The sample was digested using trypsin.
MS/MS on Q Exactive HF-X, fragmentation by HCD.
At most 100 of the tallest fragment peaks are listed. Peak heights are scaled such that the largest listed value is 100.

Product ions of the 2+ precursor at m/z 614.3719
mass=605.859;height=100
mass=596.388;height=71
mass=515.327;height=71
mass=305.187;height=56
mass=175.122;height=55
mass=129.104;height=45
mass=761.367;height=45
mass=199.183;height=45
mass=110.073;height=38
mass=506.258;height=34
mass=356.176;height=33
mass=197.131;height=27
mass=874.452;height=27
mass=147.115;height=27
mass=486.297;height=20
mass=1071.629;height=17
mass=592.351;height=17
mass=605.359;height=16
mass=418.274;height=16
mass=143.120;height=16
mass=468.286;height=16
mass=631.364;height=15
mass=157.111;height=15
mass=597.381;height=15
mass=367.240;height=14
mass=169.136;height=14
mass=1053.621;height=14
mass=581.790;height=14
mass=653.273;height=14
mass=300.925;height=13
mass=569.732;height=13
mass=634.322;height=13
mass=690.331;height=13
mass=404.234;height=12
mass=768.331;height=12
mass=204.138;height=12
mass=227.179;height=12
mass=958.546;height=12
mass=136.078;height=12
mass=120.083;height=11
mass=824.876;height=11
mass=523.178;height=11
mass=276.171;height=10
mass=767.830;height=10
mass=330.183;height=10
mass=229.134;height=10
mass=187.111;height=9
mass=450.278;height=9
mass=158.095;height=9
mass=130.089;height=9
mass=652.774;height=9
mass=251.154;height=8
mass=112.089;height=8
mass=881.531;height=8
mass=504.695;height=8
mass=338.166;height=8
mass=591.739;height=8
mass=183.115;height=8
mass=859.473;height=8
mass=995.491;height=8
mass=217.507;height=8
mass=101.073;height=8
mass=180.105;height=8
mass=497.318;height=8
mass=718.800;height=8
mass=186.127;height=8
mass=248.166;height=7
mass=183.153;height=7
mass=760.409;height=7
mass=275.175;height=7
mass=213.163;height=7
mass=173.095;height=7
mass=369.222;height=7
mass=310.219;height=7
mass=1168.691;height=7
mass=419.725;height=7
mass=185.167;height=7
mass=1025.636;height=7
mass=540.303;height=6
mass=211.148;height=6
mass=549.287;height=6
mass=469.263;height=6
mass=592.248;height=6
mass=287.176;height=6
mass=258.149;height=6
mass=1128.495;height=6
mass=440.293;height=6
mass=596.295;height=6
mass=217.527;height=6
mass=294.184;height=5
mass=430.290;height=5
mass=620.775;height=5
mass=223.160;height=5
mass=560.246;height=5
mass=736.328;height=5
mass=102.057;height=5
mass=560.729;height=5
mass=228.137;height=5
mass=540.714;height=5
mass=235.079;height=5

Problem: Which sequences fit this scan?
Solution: RIVVEQGVTAR
Confidence: confident
Other possibilities: none

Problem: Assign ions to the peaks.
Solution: 605.859 precursor-NH3++ | 175.122 y1 | 1071.629 y10 | 605.359 precursor-H2O++ | 631.364 y6 | 157.111 y1-H2O | 597.381 b5 | 1053.621 b10 | 958.546 y9 | 330.183 y3-NH3 | 229.134 y2-NH3 | 158.095 y1-NH3 | 112.089 immonium R-NH3 | 881.531 b8 | 859.473 y8 | 101.073 immonium Q | 760.409 y7 | 102.057 immonium E
Looks chimeric with: AFHLANGDTQR (2+), giving 356.176 b3 | 404.234 y3 | 469.263 b4 | 540.303 b5 | 690.331 y6 | 761.367 y7 | 874.452 y8